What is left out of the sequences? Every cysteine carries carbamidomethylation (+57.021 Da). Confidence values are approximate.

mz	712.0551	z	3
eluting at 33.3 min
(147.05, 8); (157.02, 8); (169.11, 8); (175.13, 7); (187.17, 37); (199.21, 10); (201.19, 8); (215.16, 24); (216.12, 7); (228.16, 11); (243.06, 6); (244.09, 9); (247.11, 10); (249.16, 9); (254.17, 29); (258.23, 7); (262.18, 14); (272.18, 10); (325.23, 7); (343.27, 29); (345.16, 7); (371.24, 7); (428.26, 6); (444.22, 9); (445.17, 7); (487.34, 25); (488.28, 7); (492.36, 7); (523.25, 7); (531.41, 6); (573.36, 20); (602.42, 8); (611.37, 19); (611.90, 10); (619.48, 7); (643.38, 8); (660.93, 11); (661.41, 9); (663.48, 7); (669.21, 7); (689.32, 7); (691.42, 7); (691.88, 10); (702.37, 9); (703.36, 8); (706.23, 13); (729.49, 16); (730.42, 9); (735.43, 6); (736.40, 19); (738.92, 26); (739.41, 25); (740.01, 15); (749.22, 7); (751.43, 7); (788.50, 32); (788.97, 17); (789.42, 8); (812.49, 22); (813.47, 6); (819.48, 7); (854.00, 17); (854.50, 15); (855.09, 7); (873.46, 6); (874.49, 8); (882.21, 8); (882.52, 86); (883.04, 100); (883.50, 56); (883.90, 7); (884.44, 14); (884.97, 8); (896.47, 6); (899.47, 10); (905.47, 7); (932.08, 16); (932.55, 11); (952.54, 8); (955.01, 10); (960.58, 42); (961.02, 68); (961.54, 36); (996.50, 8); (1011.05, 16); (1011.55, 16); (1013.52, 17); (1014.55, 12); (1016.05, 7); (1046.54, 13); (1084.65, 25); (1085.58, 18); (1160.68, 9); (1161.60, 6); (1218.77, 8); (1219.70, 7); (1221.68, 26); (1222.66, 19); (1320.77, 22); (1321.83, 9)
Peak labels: 175.13 y1+ +R, 487.34 y4+ +AIQ, 812.49 y7+ +PLD, 899.47 y8+ +S, 1013.52 y9+ +N, 1084.65 y10+ +A, 1221.68 y11+ +H, 611.37 y11++, 1320.77 y12+ +V, 660.93 y12++, 738.92 y14++ +GV, 788.50 y15++ +V, 854.00 y16++ +M, 882.52 y17++ +G, 932.08 y18++ +V, 960.58 y19++ +G, 1011.05 y20++ +T, 215.16 b2+ +LT, 272.18 b3+ +G, 371.24 b4+ +V, 428.26 b5+ +G, 873.46 y17-H2O++, 254.17 b3-H2O+, 187.17 a2+, 343.27 a4+, 706.23 precursor-H2O+++, 488.28 y4+ isotope, 813.47 y7+ isotope, 1014.55 y9+ isotope, 1085.58 y10+ isotope, 1222.66 y11+ isotope, 1321.83 y12+ isotope
Top candidate: LTGVGMVGVVHANSPLDAIQR, very high
Backbone bonds with an ion: 15 of 20
Species: Nitrosopumilus maritimus
Neutral mass: 2133.143 Da
Order taken from the database: G8-V9, P15-D17, A18-Q20

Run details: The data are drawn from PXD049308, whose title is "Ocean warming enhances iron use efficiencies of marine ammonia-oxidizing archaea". In terms of species, the sample is from Nitrosopumilus maritimus SCM1. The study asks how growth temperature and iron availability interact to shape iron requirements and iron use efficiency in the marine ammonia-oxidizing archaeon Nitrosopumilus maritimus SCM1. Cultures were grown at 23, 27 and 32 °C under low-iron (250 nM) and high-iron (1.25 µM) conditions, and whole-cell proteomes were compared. Conditions of this sample: strain: SCM1; material: whole cells; medium: trace metal clean medium with 1 mM ammonia. Digestion enzyme: trypsin. Tandem mass spectra were obtained on Orbitrap Fusion. Fragment m/z values are accurate only to about 0.5.